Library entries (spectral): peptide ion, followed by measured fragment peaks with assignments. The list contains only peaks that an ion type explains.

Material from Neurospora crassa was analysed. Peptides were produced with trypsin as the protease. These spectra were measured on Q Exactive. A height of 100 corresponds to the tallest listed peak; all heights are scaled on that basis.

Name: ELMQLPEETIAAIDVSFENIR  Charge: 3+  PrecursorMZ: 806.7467
104.0530 31 immonium M
120.0810 26 immonium F
157.1340 17 internal IA-CO
175.1200 35 y1
185.1290 16 internal IA
187.1080 11 internal VS
215.1400 33 a2
227.1030 27 internal PE
229.1190 13 internal ID
243.1340 36 b2
260.1070 39 internal MQ
300.1550 12 internal AID
371.1930 11 internal AAID
373.1920 20 internal LMQ
402.2460 28 y3
457.1920 25 internal PEET
484.2210 21 b4-H2O
502.2330 19 b4
531.2890 22 y4
597.3060 16 b5-H2O
615.3180 36 b5
641.3170 12 internal PEETIA
678.3580 50 y5
765.3900 100 y6
864.4590 64 y7
979.4860 87 y8
1053.4950 13 b9-H2O
1071.5040 17 b9
1092.5720 33 y9
1163.6060 30 y10
1234.6379 22 y11
Probability correct: 0.99

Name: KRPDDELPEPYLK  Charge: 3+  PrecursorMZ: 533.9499
102.0550 28 immonium E
129.1030 66 y1-H2O
130.0870 26 y1-NH3
136.0760 48 immonium Y
147.1130 43 y1
260.1970 42 y2
268.1770 19 b2-NH3
298.1460 20 b5-NH3++
373.7060 18 y6++
374.2080 32 internal PYL
487.2180 15 internal PEPY
497.2830 15 b4
520.3140 100 y4
612.3110 45 b5
713.3600 22 a6
724.3300 18 b6-NH3
741.3530 66 b6
746.4080 47 y6
Probability correct: 0.99

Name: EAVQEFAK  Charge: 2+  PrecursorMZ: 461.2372
101.0720 8 immonium Q
102.0560 8 a1
120.0810 17 immonium F
129.1030 100 y1-H2O
130.0870 21 y1-NH3
147.1130 54 y1
173.0930 17 a2
183.0770 9 b2-H2O
200.1400 5 y2-H2O
201.0880 9 b2
201.1240 57 y2-NH3
218.1500 15 y2
365.2170 17 y3
494.2620 11 y4
604.3130 8 y5-H2O
605.2950 23 y5-NH3
622.3200 12 y5
721.3910 5 y6
Probability correct: 0.99

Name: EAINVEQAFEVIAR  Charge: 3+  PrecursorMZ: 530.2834
101.0720 14 immonium Q
102.0560 19 a1
120.0810 100 immonium F
158.0930 8 y1-NH3
175.1190 36 y1
186.1230 10 internal NV-CO
201.0880 10 b2
201.1240 17 internal VE-CO
214.1190 8 internal NV
228.1340 15 internal IN
229.1190 6 internal VE
246.1570 12 y2
249.1240 7 internal FE-CO
277.1180 12 internal FE
296.1610 7 b3-H2O
359.2410 23 y3
410.2060 9 b4-H2O
428.2120 6 b4
458.3100 38 y4
509.2740 16 b5-H2O
527.2830 8 b5
569.3410 6 y5-H2O
587.3520 45 y5
734.4210 28 y6
805.4570 19 y7
Probability correct: 0.99